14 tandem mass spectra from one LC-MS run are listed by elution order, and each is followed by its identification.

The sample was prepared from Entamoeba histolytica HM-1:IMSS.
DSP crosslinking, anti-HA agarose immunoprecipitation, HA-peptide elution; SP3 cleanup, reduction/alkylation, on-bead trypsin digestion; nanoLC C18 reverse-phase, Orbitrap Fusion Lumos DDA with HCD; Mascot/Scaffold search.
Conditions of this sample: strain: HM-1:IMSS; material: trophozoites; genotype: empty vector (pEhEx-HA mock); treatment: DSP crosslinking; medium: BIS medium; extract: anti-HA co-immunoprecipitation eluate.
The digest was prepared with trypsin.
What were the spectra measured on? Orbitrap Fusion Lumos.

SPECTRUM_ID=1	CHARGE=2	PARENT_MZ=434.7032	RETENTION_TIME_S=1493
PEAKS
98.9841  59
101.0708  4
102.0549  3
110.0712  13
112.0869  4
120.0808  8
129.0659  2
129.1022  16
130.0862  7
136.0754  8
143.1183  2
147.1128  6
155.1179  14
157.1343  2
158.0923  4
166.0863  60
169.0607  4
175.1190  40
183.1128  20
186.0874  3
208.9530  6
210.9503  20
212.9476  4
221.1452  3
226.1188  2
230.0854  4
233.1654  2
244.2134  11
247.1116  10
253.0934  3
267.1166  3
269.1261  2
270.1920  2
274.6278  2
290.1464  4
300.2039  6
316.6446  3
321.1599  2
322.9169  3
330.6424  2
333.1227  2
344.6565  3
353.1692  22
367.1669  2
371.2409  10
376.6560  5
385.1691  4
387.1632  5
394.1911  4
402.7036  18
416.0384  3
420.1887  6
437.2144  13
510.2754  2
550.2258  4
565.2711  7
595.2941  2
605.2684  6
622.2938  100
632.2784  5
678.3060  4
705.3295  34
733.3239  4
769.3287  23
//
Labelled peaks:
y1 +R: 175.1190
y2 +D: 290.1464
y3 +F: 437.2144
y4 +Q: 565.2711
y5 +G: 622.2938
y6 +M(ox): 769.3287
y6^2: 385.1691
b2 +VM(ox): 247.1116
y1-17: 158.0923
y3-17: 420.1887
y4-17^2: 274.6278
y5-17: 605.2684
y6-64: 705.3295
y6-64^2: 353.1692
y6-17^2: 376.6560
b2-64: 183.1128
precursor-64^2: 402.7036
internal M(ox)GQ: 333.1227
imm Q: 101.0708
imm R-17: 112.0869
imm F: 120.0808
Potential peptides:
- VM(ox)GQFDR (confidence 99%)
Modifications: oxidation on M2; Molecular formula: C36H57N11O12S; From protein: Proliferating-cell nucleolar antigen p120, putative (EHI_198880, C4LWT4); Protein positions: 353-359; Protein's organism: Entamoeba histolytica

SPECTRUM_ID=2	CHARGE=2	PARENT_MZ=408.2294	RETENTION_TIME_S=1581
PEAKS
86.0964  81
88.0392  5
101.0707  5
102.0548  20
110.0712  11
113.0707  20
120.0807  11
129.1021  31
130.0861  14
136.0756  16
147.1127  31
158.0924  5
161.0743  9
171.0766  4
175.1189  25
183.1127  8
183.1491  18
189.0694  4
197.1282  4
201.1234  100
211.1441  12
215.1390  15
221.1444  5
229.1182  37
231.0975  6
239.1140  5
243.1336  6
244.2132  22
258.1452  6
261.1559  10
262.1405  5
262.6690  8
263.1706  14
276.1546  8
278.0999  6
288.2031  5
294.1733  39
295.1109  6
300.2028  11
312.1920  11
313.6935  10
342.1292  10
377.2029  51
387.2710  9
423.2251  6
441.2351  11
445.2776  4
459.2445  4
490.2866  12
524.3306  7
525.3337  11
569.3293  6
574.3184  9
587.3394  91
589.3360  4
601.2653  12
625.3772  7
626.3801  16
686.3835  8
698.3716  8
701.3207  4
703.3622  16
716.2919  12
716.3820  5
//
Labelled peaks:
y1 +K: 147.1127
y2 +E: 276.1546
y3 +T: 377.2029
y4 +I: 490.2866
y5 +P: 587.3394
y5^2: 294.1733
y6 +E: 716.3820
b2 +VE: 229.1182
y1-18: 129.1021
y1-17: 130.0861
y2-18: 258.1452
y5-18: 569.3293
y6-18: 698.3716
a2: 201.1234
internal PI-28: 183.1491
internal IT-18: 197.1282
internal PI: 211.1441
internal IT: 215.1390
internal TE: 231.0975
internal PIT: 312.1920
internal EPIT: 441.2351
imm L/I: 86.0964
imm E: 102.0548
Potential peptides:
- VEPITEK (confidence 99%)
Modifications: none; Molecular formula: C36H62N8O13

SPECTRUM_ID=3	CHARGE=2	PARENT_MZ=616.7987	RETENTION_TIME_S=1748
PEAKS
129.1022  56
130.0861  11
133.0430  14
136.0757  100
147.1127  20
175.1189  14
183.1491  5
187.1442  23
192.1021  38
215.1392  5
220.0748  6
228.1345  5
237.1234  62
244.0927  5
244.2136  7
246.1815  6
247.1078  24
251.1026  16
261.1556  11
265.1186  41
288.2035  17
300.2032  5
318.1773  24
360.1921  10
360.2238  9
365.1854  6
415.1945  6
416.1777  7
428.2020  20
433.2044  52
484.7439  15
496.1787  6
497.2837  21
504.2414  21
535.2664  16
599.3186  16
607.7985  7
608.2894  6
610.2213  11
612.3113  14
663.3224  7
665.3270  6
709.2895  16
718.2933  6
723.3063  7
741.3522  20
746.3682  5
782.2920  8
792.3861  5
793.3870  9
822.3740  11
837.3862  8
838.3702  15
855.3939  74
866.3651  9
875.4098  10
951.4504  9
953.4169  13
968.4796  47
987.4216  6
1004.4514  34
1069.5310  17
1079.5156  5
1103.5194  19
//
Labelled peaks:
y1 +K: 147.1127
y2 +V: 246.1815
y3 +N: 360.2238
y4 +H: 497.2837
y5 +D: 612.3113
y6 +E: 741.3522
y7 +N: 855.3939
y7^2: 428.2020
y8 +I: 968.4796
y8^2: 484.7439
y9 +T: 1069.5310
y9^2: 535.2664
b2 +YT: 265.1186
b8: 987.4216
y1-18: 129.1022
y1-17: 130.0861
y7-18: 837.3862
y7-17: 838.3702
y8-17: 951.4504
b2-18: 247.1078
b3-18: 360.1921
a2: 237.1234
precursor-18^2: 607.7985
precursor-17^2: 608.2894
internal TI-28: 187.1442
internal TI: 215.1392
internal IN: 228.1345
internal NE: 244.0927
internal NEDH: 496.1787
imm Y: 136.0757
Potential peptides:
- YTINEDHNVK (confidence 99%)
Modifications: none; Molecular formula: C53H81N15O19

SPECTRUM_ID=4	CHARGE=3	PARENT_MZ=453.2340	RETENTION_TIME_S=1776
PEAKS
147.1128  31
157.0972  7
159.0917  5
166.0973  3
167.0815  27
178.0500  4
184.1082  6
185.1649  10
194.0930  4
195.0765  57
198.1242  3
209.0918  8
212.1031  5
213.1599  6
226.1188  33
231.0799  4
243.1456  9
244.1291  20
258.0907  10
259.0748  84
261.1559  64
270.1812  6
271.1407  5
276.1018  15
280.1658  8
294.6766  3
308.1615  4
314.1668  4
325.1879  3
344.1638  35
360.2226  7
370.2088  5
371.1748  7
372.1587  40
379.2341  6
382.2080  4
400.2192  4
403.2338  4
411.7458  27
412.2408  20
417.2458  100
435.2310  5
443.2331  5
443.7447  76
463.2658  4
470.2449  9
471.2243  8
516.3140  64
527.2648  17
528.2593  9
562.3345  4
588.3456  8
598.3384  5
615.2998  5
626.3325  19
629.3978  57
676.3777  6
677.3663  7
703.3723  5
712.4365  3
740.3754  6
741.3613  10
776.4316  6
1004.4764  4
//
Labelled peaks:
y1 +K: 147.1128
y5: 588.3456
y5^2: 294.6766
y6 +D: 703.3723
y8 +DW: 1004.4764
y10^2 +PQ: 615.2998
b4-18^2: 226.1188
imm W: 159.0917
Potential peptides:
- KPQDWDADRVK (confidence 90%)
Modifications: none; Molecular formula: C59H92N18O19; From protein: Unconventional myosin IB (EHI_110810, C4LUC7); Protein positions: 611-621; Protein's organism: Entamoeba histolytica
Another precursor seems to contribute: QM(ox)IVGVNK [z=2] - y2 261.1559, b2 276.1018, y3 360.2226, y4 417.2458, y5 516.3140, y6 629.3978, y7 776.4316

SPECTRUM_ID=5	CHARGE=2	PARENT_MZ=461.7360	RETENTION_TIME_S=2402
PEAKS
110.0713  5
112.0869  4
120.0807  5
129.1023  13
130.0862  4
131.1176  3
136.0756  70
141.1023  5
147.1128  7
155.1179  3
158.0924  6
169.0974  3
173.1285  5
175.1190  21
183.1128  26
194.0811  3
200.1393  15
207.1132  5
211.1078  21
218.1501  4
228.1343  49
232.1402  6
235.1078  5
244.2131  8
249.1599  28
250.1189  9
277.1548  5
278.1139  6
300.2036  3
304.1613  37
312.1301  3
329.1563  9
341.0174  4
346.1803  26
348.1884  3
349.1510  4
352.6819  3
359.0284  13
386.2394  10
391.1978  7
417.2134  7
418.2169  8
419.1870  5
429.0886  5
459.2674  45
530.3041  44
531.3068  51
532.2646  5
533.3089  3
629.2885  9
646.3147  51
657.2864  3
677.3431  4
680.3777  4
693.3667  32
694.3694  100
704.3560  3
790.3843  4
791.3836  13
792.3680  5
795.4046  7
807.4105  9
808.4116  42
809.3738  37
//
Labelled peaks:
y1 +R: 175.1190
y2 +E: 304.1613
y3 +D: 419.1870
y5 +NL: 646.3147
y6 +Y: 809.3738
b2 +IY: 277.1548
b3 +N: 391.1978
y1-17: 158.0924
y5-17: 629.2885
a2: 249.1599
imm R-17: 112.0869
imm Y: 136.0756
Potential peptides:
- IYNLDER (confidence 99%)
Modifications: none; Molecular formula: C40H63N11O14; From protein: Adapter-related protein complex 3 (AP-3) subunit, putative (EHI_083430, B1N424); Protein positions: 173-179; Protein's organism: Entamoeba histolytica
Another precursor seems to contribute: LNYALNGR [z=2] - b2 228.1343, y2 232.1402, y3 346.1803, y4 459.2674, y5 530.3041, y6 693.3667, y7 807.4105

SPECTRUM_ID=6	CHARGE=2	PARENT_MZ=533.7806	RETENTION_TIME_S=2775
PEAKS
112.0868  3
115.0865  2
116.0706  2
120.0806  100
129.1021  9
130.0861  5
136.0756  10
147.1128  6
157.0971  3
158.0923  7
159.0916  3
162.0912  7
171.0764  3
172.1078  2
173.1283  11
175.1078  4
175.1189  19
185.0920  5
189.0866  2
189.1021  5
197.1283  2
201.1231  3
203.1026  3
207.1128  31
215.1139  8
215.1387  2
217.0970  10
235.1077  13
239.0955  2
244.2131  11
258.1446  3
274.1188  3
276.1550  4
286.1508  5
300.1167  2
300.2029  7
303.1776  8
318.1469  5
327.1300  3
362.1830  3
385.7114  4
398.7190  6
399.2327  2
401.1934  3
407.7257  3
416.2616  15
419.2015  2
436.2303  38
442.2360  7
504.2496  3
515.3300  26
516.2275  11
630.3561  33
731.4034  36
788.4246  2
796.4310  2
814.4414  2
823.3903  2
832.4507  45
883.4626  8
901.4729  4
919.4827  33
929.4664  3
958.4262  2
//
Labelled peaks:
y1 +R: 175.1189
y2 +Q: 303.1776
y3 +I: 416.2616
y4 +V: 515.3300
y5 +D: 630.3561
y6 +T: 731.4034
y7 +T: 832.4507
y8 +S: 919.4827
b2 +FS: 235.1077
y1-17: 158.0923
y2-17: 286.1508
y3-17: 399.2327
y7-18: 814.4414
y7-18^2: 407.7257
y8-18: 901.4729
b2-18: 217.0970
b3-18: 318.1469
a2: 207.1128
internal ST-18: 171.0764
internal TT-28: 175.1078
internal TT-18: 185.0920
internal ST: 189.0866
internal TT: 203.1026
imm R-17: 112.0868
imm F: 120.0806
Potential peptides:
- FSTTDVIQR (confidence 99%)
Modifications: none; Molecular formula: C46H75N13O16; From protein: Uncharacterized protein (EHI_167700, C4M7Z1); Protein positions: 563-571; Protein's organism: Entamoeba histolytica

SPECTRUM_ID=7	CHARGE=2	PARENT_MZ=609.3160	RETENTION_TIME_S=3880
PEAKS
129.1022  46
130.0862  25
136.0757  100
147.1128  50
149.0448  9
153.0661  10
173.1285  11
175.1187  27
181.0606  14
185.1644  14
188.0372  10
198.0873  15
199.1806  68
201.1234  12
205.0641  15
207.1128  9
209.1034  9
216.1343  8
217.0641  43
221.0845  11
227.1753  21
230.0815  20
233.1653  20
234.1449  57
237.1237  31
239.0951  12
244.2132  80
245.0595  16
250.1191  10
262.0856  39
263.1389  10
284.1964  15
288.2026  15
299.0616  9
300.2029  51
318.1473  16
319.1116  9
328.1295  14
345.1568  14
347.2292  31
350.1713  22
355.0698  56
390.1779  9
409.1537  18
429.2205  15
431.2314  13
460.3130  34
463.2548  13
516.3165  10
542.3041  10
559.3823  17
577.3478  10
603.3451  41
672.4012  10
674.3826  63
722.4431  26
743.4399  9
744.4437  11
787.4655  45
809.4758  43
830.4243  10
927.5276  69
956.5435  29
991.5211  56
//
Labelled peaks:
y1 +K: 147.1128
y2 +S: 234.1449
y3 +L: 347.2292
y4 +L: 460.3130
y5 +V: 559.3823
y6 +Y: 722.4431
y7 +S: 809.4758
y8 +F: 956.5435
b2 +M(ox)N: 262.0856
b3 +F: 409.1537
y1-18: 129.1022
y1-17: 130.0862
y2-18: 216.1343
b2-64: 198.0873
b2-17: 245.0595
b3-64: 345.1568
internal SYV: 350.1713
internal SYVL: 463.2548
imm Y: 136.0757
Potential peptides:
- M(ox)NFSYVLLSK (confidence 99%)
Modifications: oxidation on M1; Molecular formula: C56H88N12O16S; From protein: glutamate--tRNA ligase (EHI_155570, C4LWA8); Protein positions: 258-267; Protein's organism: Entamoeba histolytica
Another precursor seems to contribute: ILGM(ox)LASVELR [z=2] - y1 175.1187, b2 227.1753, b3 284.1964, y2 288.2026, b4 431.2314, y4 516.3165, y5 603.3451, y6 674.3826, y7 787.4655, y9 991.5211

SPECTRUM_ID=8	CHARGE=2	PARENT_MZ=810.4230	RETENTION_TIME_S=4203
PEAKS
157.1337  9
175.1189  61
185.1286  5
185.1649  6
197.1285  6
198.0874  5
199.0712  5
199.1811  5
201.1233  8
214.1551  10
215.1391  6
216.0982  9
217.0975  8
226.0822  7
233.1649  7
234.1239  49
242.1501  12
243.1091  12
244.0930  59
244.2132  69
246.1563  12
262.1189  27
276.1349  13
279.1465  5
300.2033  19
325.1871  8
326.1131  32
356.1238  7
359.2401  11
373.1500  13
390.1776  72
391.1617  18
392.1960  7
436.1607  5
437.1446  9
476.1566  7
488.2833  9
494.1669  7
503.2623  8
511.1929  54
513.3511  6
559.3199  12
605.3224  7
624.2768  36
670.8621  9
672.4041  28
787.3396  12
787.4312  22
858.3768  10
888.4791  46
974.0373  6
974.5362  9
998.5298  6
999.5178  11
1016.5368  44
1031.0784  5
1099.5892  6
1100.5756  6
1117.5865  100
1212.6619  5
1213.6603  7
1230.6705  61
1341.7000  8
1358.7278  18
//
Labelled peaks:
y1 +R: 175.1189
y2 +A: 246.1563
y3 +I: 359.2401
y4 +E: 488.2833
y5 +A: 559.3199
y6 +L: 672.4041
y7 +D: 787.4312
y8 +T: 888.4791
y9 +Q: 1016.5368
y10 +T: 1117.5865
y11 +L: 1230.6705
y12 +Q: 1358.7278
b2 +NF: 262.1189
b3 +Q: 390.1776
b4 +L: 503.2623
y9-18: 998.5298
y9-17: 999.5178
y11-18: 1212.6619
y12-17: 1341.7000
y12-18^2: 670.8621
b3-17: 373.1500
a2: 234.1239
internal LA-28: 157.1337
internal LA: 185.1286
internal LT-18: 197.1285
internal QL-28: 214.1551
internal LT: 215.1391
internal QL: 242.1501
internal FQ: 276.1349
y11-18 iso1: 1213.6603
Potential peptides:
- NFQLTQTDLAEIAR (confidence 99%)
Modifications: none; Molecular formula: C70H114N20O24; From protein: AMP deaminase (EHI_029100, C4M4W7); Protein positions: 1175-1188; Protein's organism: Entamoeba histolytica

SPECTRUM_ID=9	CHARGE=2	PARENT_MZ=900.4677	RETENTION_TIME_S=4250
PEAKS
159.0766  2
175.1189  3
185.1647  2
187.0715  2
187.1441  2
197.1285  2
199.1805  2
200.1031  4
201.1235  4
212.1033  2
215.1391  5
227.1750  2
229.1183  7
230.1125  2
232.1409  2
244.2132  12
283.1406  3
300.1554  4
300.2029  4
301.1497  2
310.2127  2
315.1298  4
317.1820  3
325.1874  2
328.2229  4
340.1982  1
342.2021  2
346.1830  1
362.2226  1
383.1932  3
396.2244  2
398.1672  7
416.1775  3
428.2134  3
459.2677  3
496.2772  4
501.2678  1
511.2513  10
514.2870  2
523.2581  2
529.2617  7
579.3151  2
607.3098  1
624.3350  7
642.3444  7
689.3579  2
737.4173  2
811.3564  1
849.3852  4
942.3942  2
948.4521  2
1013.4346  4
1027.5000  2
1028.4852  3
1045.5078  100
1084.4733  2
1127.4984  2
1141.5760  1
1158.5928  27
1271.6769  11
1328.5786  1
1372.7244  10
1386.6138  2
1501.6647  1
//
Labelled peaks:
y1 +R: 175.1189
y2 +G: 232.1409
y3 +N: 346.1830
y4 +L: 459.2677
y6 +TE: 689.3579
y7 +C(cam): 849.3852
y8 +V: 948.4521
y9 +P: 1045.5078
y9^2: 523.2581
y10 +L: 1158.5928
y11 +L: 1271.6769
y12 +T: 1372.7244
b2 +ID: 229.1183
b3 +A: 300.1554
b4 +Q: 428.2134
b5 +T: 529.2617
b6 +L: 642.3444
y9-18: 1027.5000
y9-17: 1028.4852
y10-17: 1141.5760
b5-18: 511.2513
b6-18: 624.3350
b7-18: 737.4173
a2: 201.1235
a5: 501.2678
internal DA-28: 159.0766
internal DA: 187.0715
internal TL-28: 187.1441
internal PV: 197.1285
internal LL-28: 199.1805
internal AQ: 200.1031
internal QT-18: 212.1033
internal TL: 215.1391
internal LL: 227.1750
internal QT: 230.1125
internal AQT-18: 283.1406
internal AQT: 301.1497
internal LPV: 310.2127
internal DAQ: 315.1298
internal TLL: 328.2229
internal DAQT: 416.1775
Potential peptides:
- IDAQTLLPVC(cam)TELNGR (confidence 99%)
Modifications: carbamidomethylation on C10; Molecular formula: C76H130N22O26S; From protein: UTP--glucose-1-phosphate uridylyltransferase (EHI_000440, C4LZ95); Protein positions: 175-190; Protein's organism: Entamoeba histolytica

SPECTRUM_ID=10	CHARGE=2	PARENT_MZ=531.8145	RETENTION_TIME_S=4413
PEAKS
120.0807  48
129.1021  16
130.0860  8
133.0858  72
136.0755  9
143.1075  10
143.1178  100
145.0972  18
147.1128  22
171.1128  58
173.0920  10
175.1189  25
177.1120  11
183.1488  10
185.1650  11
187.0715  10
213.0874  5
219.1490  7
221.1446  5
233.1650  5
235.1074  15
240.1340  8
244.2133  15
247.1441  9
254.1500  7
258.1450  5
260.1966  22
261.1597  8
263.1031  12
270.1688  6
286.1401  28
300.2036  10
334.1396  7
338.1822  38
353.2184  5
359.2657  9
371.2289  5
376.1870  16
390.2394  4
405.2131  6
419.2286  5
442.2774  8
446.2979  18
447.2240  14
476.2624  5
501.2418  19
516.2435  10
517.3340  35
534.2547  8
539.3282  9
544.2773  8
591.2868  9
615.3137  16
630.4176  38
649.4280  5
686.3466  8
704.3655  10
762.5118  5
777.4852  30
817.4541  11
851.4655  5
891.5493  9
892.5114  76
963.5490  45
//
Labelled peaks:
y1 +K: 147.1128
y2 +I: 260.1966
y3 +V: 359.2657
y4 +S: 446.2979
y5 +A: 517.3340
y6 +L: 630.4176
y7 +F: 777.4852
y8 +D: 892.5114
y9 +A: 963.5490
b2 +VA: 171.1128
b3 +D: 286.1401
b7: 704.3655
y1-18: 129.1021
y1-17: 130.0860
b7-18: 686.3466
a2: 143.1178
a3: 258.1450
internal AD: 187.0715
internal FL-28: 233.1650
internal DF-28: 235.1074
internal FL: 261.1597
internal DF: 263.1031
internal ADF: 334.1396
internal LASV: 371.2289
internal DFL: 376.1870
internal FLAS: 419.2286
internal ADFL: 447.2240
imm F: 120.0807
Potential peptides:
- VADFLASVIK (confidence 99%)
Modifications: none; Molecular formula: C50H83N11O14; From protein: Zn-dependent peptidase, putative (EHI_124430, C4LZH9); Protein positions: 564-573; Protein's organism: Entamoeba histolytica

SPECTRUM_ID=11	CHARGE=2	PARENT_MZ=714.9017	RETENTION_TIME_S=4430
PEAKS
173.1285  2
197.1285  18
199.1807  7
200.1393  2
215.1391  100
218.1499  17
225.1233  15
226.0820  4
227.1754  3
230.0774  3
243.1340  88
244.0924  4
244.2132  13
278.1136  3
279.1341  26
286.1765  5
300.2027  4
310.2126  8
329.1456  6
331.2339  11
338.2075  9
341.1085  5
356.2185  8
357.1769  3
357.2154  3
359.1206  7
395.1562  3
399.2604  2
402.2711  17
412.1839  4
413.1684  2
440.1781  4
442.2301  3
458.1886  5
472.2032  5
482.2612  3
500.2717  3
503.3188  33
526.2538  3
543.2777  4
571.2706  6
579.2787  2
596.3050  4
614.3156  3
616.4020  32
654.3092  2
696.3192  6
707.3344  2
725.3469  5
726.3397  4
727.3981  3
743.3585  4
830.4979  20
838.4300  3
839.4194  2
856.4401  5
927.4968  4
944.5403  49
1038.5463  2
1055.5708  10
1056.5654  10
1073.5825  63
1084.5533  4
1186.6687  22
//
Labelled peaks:
y2 +AK: 218.1499
y3 +L: 331.2339
y4 +A: 402.2711
y5 +T: 503.3188
y6 +I: 616.4020
y8 +DV: 830.4979
y9 +N: 944.5403
y10 +E: 1073.5825
y11 +I: 1186.6687
b2 +EL: 243.1340
b3 +I: 356.2185
y2-18: 200.1393
y10-18: 1055.5708
y10-17: 1056.5654
b2-18: 225.1233
b3-18: 338.2075
b6-18: 696.3192
a2: 215.1391
internal LI-28: 199.1807
internal EN-18: 226.0820
internal LI: 227.1754
internal ND: 230.0774
internal EN: 244.0924
internal ITA: 286.1765
internal NDV: 329.1456
internal END-18: 341.1085
internal IEN: 357.1769
internal TALA: 357.2154
internal END: 359.1206
internal ITAL: 399.2604
internal NDVI: 442.2301
internal ENDV: 458.1886
internal IEND: 472.2032
Potential peptides:
- ELIENDVITALAK (confidence 99%)
Modifications: none; Molecular formula: C63H109N15O22; From protein: Uncharacterized protein (EHI_068510, C4LU42); Protein positions: 502-514; Protein's organism: Entamoeba histolytica

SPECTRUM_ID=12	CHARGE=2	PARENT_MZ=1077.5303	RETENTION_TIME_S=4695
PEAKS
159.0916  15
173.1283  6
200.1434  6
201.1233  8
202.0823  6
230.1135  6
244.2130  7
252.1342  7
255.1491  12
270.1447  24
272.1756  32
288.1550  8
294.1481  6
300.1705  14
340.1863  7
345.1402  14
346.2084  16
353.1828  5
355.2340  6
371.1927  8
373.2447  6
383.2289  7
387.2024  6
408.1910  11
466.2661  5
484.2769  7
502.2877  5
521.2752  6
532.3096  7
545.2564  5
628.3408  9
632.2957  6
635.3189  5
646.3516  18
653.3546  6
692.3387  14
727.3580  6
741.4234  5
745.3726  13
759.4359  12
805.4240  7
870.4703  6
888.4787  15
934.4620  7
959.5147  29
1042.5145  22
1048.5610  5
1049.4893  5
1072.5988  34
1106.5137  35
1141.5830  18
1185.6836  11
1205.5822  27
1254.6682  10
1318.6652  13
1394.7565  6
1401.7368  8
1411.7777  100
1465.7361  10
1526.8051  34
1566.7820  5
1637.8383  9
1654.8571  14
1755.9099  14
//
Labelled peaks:
y2 +M(ox)K: 294.1481
y3 +N: 408.1910
y4 +L: 521.2752
y5 +N: 635.3189
y6 +G: 692.3387
y7 +L: 805.4240
y8 +E: 934.4620
y9 +D: 1049.4893
y10 +G: 1106.5137
y11 +V: 1205.5822
y12 +I: 1318.6652
y13 +F: 1465.7361
y14 +T: 1566.7820
b2 +WL: 300.1705
b3 +S: 387.2024
y6-64: 628.3408
y7-64: 741.4234
y8-64: 870.4703
y10-64: 1042.5145
y11-64: 1141.5830
y12-64: 1254.6682
y13-64: 1401.7368
a2: 272.1756
imm W: 159.0916
Potential peptides:
- WLSNSTFIVGDELGNLNM(ox)K (confidence 99%)
Modifications: oxidation on M18; Molecular formula: C95H148N24O31S; From protein: Serine-threonine kinase receptor-associated protein (EHI_118720, C4LYM0); Protein positions: 159-177; Protein's organism: Entamoeba histolytica

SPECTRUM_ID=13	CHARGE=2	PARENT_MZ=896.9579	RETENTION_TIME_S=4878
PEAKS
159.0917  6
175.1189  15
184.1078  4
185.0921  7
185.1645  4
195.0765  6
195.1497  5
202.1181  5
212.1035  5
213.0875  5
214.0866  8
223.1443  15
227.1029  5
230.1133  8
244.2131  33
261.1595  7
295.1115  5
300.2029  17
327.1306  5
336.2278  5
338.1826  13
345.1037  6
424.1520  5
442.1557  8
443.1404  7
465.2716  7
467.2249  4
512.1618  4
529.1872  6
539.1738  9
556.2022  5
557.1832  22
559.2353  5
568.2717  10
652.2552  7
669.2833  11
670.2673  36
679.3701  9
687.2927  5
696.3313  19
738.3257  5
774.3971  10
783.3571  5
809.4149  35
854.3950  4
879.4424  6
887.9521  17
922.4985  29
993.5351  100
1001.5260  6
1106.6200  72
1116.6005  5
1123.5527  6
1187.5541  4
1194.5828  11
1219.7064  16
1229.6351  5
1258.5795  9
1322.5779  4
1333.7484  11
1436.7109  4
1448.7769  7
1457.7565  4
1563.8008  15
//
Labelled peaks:
y1 +R: 175.1189
y2 +Y: 338.1826
y3 +E: 467.2249
y4 +T: 568.2717
y5 +Q: 696.3313
y6 +L: 809.4149
y7 +L: 922.4985
y8 +A: 993.5351
y9 +I: 1106.6200
y10 +L: 1219.7064
y11 +N: 1333.7484
y12 +D: 1448.7769
y13 +D: 1563.8008
b2 +QT: 230.1133
b6: 687.2927
b2-18: 212.1035
b2-17: 213.0875
b3-18: 327.1306
b4-18: 442.1557
b4-17: 443.1404
b5-18: 556.2022
b5-17: 557.1832
b6-18: 669.2833
b6-17: 670.2673
b7-17: 783.3571
b8-17: 854.3950
a2: 202.1181
precursor-18^2: 887.9521
internal DDN: 345.1037
Potential peptides:
- QTDDNLIALLQTEYR (confidence 99%)
Modifications: none; Molecular formula: C77H125N21O28; From protein: WW domain-containing protein (EHI_069220, C4LWL0); Protein positions: 602-616; Protein's organism: Entamoeba histolytica

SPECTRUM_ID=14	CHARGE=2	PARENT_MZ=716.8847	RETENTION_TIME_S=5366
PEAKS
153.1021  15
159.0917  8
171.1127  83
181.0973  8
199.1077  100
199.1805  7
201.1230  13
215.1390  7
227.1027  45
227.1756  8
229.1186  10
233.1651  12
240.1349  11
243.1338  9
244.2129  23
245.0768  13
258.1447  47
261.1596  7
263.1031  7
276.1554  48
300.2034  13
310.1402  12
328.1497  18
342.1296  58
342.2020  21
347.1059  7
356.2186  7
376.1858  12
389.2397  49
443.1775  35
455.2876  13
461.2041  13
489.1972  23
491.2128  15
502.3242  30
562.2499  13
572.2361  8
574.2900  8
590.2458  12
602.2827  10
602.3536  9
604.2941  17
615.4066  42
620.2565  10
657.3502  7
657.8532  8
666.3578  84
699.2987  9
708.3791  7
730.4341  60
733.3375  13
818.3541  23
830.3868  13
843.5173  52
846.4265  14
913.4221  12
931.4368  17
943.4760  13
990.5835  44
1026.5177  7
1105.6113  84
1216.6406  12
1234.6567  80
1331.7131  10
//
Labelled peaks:
y2 +EK: 276.1554
y3 +L: 389.2397
y4 +L: 502.3242
y5 +L: 615.4066
y6 +D: 730.4341
y7 +I: 843.5173
y8 +F: 990.5835
y9 +D: 1105.6113
y10 +E: 1234.6567
y11 +P: 1331.7131
y11^2: 666.3578
b2 +TP: 199.1077
b3 +E: 328.1497
b4 +D: 443.1775
b5 +F: 590.2458
b7 +ID: 818.3541
b8 +L: 931.4368
y2-18: 258.1447
y10-18: 1216.6406
y11-18^2: 657.3502
b2-18: 181.0973
b3-18: 310.1402
b5-18: 572.2361
b8-18: 913.4221
b9-18: 1026.5177
a2: 171.1127
a5: 562.2499
internal LL-28: 199.1805
internal ID-28: 201.1230
internal LE-28: 215.1390
internal PE: 227.1027
internal LL: 227.1756
internal ID: 229.1186
internal FI-28: 233.1651
internal LE: 243.1338
internal ED: 245.0768
internal FI: 261.1596
internal DF: 263.1031
internal PED: 342.1296
internal IDL: 342.2020
internal LLE: 356.2186
internal DFI: 376.1858
internal IDLL: 455.2876
internal PEDF: 489.1972
internal DFID: 491.2128
internal PEDFI: 602.2827
y11-18^2 iso1: 657.8532
Potential peptides:
- TPEDFIDLLLEK (confidence 99%)
Modifications: none; Molecular formula: C66H105N13O22; From protein: Centromeric protein E, putative (EHI_183120, C4LV85); Protein positions: 394-405; Protein's organism: Entamoeba histolytica